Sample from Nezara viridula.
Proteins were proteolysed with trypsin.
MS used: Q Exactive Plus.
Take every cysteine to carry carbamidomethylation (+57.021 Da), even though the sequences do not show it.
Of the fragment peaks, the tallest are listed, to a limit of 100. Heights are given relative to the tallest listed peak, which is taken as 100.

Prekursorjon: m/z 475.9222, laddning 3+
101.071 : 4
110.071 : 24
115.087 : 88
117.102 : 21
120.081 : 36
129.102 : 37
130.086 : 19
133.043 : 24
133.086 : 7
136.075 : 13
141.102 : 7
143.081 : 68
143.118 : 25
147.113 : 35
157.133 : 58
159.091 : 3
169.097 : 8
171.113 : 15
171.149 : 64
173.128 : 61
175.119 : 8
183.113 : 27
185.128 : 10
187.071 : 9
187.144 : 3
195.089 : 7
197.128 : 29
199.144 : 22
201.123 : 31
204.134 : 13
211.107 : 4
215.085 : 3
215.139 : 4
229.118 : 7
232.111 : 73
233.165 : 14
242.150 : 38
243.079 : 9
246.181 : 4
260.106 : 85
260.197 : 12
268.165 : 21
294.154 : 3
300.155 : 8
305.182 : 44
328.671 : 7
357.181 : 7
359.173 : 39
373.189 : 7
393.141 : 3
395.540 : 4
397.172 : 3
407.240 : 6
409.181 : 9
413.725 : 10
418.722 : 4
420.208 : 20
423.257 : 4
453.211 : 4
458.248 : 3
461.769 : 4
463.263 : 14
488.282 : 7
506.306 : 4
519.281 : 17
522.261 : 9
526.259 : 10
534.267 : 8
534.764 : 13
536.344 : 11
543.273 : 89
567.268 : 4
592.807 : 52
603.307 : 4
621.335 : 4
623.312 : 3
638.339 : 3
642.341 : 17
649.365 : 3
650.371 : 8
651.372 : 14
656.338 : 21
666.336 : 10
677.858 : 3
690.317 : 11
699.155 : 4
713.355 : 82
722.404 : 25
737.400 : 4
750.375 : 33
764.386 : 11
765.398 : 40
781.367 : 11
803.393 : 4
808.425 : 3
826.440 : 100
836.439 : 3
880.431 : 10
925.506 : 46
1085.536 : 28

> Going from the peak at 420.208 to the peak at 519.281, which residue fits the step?
The spacing of 99.073 matches valine (V), whose residue mass is 99.068.

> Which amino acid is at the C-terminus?
Lysine, i.e. K.

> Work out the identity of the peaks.
y8 at 826.440 | y10 2+ at 543.273 | a2 at 115.087 | int(VC) at 260.106 | y7 at 713.355 | int(VC-CO) at 232.111 | b2 at 143.081 | int(VV-CO) at 171.149 | y11 2+ at 592.807 | y9 at 925.506 | y3 at 305.182 | int(VVC) at 359.173 | b3 at 242.150 | y1-H2O at 129.102 | y1 at 147.113 | y10 at 1085.536 | int(AV-CO) at 143.118 | imm C(cam) at 133.043 | imm H at 110.071 | int(VV) at 199.144 | y6 at 656.338 | y4 at 420.208 | y1-NH3 at 130.086 | y12 2+ at 642.341 | y5 at 519.281 | int(AV) at 171.113 | y9 2+ at 463.263 | y2 at 204.134 | y10-NH3 2+ at 534.764 | y8 2+ at 413.725 | int(GHVD) at 409.181 | y10-H2O 2+ at 534.267 | y6 2+ at 328.671 | y7 2+ at 357.181 | int(GH) at 195.089 | int(CVL) at 373.189 | int(VLGH) at 407.240 | y11 3+ at 395.540 | int(HVDT) at 453.211 | y8-H2O at 808.425 | y13 2+ at 677.858 | int(GHV) at 294.154

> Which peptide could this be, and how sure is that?
1) AAVVCVLGHVDTGK [confident]